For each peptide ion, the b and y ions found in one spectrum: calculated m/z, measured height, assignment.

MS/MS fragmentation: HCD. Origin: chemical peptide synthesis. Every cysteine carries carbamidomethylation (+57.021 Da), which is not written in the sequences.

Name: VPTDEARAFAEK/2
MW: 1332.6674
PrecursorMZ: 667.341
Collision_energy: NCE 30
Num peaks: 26
147.113 10 y1
197.128 5 b2
276.155 4 y2
298.176 1 b3
347.193 3 y3
413.203 2 b4
461.243 2 y8++
494.261 2 y4
518.757 1 y9++
529.767 1 b10++
542.246 1 b5
565.298 1 y5
569.280 7 y10++
594.288 3 b11++
617.807 100 y11++
721.399 1 y6
769.384 1 b7
792.436 3 y7
840.421 1 b8
921.479 3 y8
987.489 3 b9
1036.506 5 y9
1058.526 3 b10
1137.553 15 y10
1187.569 6 b11
1234.606 5 y11

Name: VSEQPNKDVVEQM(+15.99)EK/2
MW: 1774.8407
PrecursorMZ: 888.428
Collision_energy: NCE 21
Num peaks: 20
423.191 29 y3
444.209 55 b4
551.249 34 y4
666.827 54 y11++
680.292 36 y5
730.856 100 y12++
779.360 14 y6
783.400 13 b7
795.377 29 y13++
815.375 41 b14++
838.893 30 y14++
878.429 34 y7
898.427 25 b8
993.456 22 y8
997.495 19 b9
1096.563 28 b10
1225.606 37 b11
1332.646 88 y11
1353.664 16 b12
1500.700 18 b13

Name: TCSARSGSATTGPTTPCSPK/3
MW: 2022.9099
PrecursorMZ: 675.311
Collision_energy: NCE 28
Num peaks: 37
147.113 1 y1
244.166 19 y2
262.086 20 b2
294.644 6 y5++
331.198 7 y3
345.168 1 y6++
349.118 1 b3
360.658 1 b7++
404.174 3 b8++
439.693 13 b9++
444.218 83 y8++
472.729 30 y9++
490.217 14 b10++
491.228 4 y4
523.253 19 y10++
540.741 4 b11++
569.251 9 b12++
573.777 4 y11++
576.256 3 b5
588.281 69 y5
668.302 3 b14++
689.329 28 y6
718.825 1 b15++
720.309 3 b7
790.376 22 y7
802.888 1 y16++
807.341 6 b8
838.407 3 y17++
878.378 29 b9
881.923 37 y18++
887.429 100 y8
944.451 63 y9
979.426 31 b10
1045.498 24 y10
1080.474 28 b11
1137.495 39 b12
1146.546 2 y11

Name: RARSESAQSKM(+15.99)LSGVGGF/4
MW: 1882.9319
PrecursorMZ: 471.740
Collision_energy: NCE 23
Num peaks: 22
166.086 100 y1
223.108 39 y2
280.129 20 y3
300.664 1 b5++
379.198 2 y4
379.699 2 b7++
416.875 1 b11+++
436.219 2 y5
443.728 11 b8++
454.570 7 b12+++
483.581 6 b13+++
487.244 6 b9++
502.588 28 b14+++
523.251 1 y6
535.611 55 b15+++
551.292 4 b10++
554.618 33 b16+++
573.625 78 b17+++
624.809 3 b11++
681.351 2 b12++
724.867 2 b13++
753.378 1 b14++

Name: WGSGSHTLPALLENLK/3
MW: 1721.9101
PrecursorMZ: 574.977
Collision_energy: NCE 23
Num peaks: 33
147.113 3 y1
244.108 10 b2
260.197 1 y2
308.687 3 y5++
331.140 2 b3
357.154 9 b7++
365.229 6 y6++
374.240 2 y3
413.696 31 b8++
449.274 100 y8++
462.222 4 b9++
497.741 10 b10++
503.282 15 y4
505.816 6 y9++
554.283 10 b11++
610.825 2 b12++
612.253 2 b6
616.366 26 y5
668.385 1 y12++
675.346 1 b13++
696.896 6 y13++
713.300 4 b7
729.451 15 y6
740.412 29 y14++
768.923 55 y15++
788.910 2 b15++
800.488 7 y7
826.384 20 b8
897.540 62 y8
994.474 5 b10
1010.624 3 y9
1107.558 2 b11
1111.672 1 y10

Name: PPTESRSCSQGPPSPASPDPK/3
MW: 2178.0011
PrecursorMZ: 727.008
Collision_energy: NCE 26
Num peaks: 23
147.113 4 y1
195.113 1 b2
244.166 100 y2
456.245 3 y4
496.756 6 y10++
525.267 2 y11++
565.748 3 b10++
594.259 4 b11++
642.786 4 b12++
691.312 4 b13++
711.367 4 y7
734.828 6 b14++
818.873 3 b16++
862.389 7 b17++
877.910 2 y17++
895.452 5 y9
968.429 90 b19++
992.505 2 y10
992.955 5 y19++
1041.481 9 y20++
1049.526 3 y11
1130.490 2 b10
1187.511 4 b11

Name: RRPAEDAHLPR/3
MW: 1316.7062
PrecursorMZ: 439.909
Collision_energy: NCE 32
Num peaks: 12
175.119 38 y1
261.661 12 y4++
272.172 32 y2
297.180 17 y5++
305.675 17 b5++
363.188 100 b6++
385.256 27 y3
398.707 11 b7++
467.236 72 b8++
522.315 15 y4
523.778 19 b9++
593.352 31 y5

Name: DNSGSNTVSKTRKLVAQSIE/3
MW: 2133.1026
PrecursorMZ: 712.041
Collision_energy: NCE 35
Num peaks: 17
148.060 94 y1
230.077 100 b2
261.145 38 y2
317.109 13 b3
348.177 5 y3
680.401 6 y12++
688.350 5 b13++
744.892 6 b14++
780.459 12 y14++
794.426 7 b15++
829.945 12 b16++
837.481 7 y15++
893.974 10 b17++
909.508 13 y17++
937.490 31 b18++
953.024 27 y18++
1359.795 7 y12

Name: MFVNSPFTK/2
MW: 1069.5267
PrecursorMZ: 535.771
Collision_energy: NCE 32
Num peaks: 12
147.113 17 y1
248.160 5 y2
279.116 100 b2
378.185 10 b3
396.716 1 y7++
470.250 2 y8++
492.282 11 y4
579.314 9 y5
693.357 37 y6
792.425 75 y7
823.381 4 b7
939.493 36 y8

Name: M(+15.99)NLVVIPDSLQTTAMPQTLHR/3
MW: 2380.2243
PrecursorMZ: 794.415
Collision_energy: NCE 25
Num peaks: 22
175.119 9 y1
262.086 36 b2
312.178 4 y2
375.170 59 b3
376.214 3 y6++
474.238 35 b4
573.307 19 b5
686.391 16 b6
742.388 6 y13++
751.421 47 y6
848.428 100 y15++
882.461 18 y7
904.970 50 y16++
953.499 11 y8
954.504 76 y17++
985.502 4 b9
1004.038 53 y18++
1054.546 10 y9
1060.580 12 y19++
1098.586 3 b10
1155.594 12 y10
1283.652 6 y11

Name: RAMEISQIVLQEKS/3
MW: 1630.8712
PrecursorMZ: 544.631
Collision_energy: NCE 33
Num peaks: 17
106.050 58 y1
234.145 24 y2
301.160 6 b5++
344.676 14 b6++
359.186 8 b3
363.187 19 y3
465.247 26 b8++
488.229 100 b4
491.246 25 y4
601.313 57 b5
604.330 68 y5
635.353 15 b11++
688.345 26 b6
703.398 69 y6
816.403 73 b7
929.487 25 b8
1028.556 8 b9

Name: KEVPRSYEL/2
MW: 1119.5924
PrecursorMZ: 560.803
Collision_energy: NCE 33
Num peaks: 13
132.102 8 y1
258.145 7 b2
261.145 1 y2
349.203 1 b6++
357.213 15 b3
430.735 2 b7++
495.256 11 b8++
667.341 3 y5
764.394 100 y6
860.462 4 b7
863.462 75 y7
989.505 9 b8
992.505 83 y8

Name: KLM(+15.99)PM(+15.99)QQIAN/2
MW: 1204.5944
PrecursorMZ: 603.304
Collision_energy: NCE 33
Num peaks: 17
133.061 84 y1
204.098 58 y2
242.186 6 b2
317.159 4 b5++
317.182 3 y3
381.188 22 b6++
389.222 100 b3
445.217 47 b7++
486.274 1 b4
501.759 13 b8++
573.299 1 y5
633.310 19 b5
761.368 20 b6
817.387 7 y7
889.427 46 b7
1002.511 14 b8
1073.548 7 b9

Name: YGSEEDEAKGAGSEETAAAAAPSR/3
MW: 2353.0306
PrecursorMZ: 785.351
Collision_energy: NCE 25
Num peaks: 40
175.119 4 y1
221.092 11 b2
286.661 3 y6++
308.124 10 b3
359.204 34 y3
408.222 4 y9++
430.241 48 y4
437.167 4 b4
501.278 75 y5
566.209 5 b5
572.315 76 y6
643.352 100 y7
681.236 3 b6
705.786 7 b14++
714.389 49 y8
737.368 5 y16++
770.308 23 b15++
772.887 11 y17++
810.279 5 b7
815.437 30 y9
820.832 26 b16++
837.408 6 y18++
856.350 19 b17++
881.316 9 b8
891.869 22 b18++
894.922 14 y19++
927.387 13 b19++
944.480 14 y10
959.443 14 y20++
962.906 6 b20++
1009.411 8 b9
1023.964 8 y21++
1067.480 13 y22++
1095.991 11 y23++
1137.469 8 b11
1194.491 3 b12
1217.576 4 y13
1281.523 3 b13
1410.566 5 b14
1539.608 5 b15